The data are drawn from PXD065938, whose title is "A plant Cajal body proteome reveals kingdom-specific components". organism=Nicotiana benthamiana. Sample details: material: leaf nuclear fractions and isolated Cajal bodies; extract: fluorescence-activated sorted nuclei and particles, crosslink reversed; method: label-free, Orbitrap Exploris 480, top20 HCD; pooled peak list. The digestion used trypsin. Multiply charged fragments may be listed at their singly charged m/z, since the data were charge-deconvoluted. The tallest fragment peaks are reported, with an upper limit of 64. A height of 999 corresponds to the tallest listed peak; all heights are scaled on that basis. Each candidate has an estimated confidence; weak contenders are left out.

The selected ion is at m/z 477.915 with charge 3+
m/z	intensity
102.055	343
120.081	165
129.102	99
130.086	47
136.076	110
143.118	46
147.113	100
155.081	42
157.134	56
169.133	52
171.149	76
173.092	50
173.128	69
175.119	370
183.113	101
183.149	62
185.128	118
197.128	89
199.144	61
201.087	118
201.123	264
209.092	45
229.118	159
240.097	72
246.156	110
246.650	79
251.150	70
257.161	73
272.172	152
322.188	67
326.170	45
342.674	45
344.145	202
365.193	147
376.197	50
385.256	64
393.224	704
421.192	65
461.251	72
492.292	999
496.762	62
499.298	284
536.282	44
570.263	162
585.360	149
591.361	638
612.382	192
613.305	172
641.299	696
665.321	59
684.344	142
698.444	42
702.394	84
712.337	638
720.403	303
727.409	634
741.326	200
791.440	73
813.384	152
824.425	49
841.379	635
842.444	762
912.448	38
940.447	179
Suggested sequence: unknown
Neutral mass: 1430.723 Da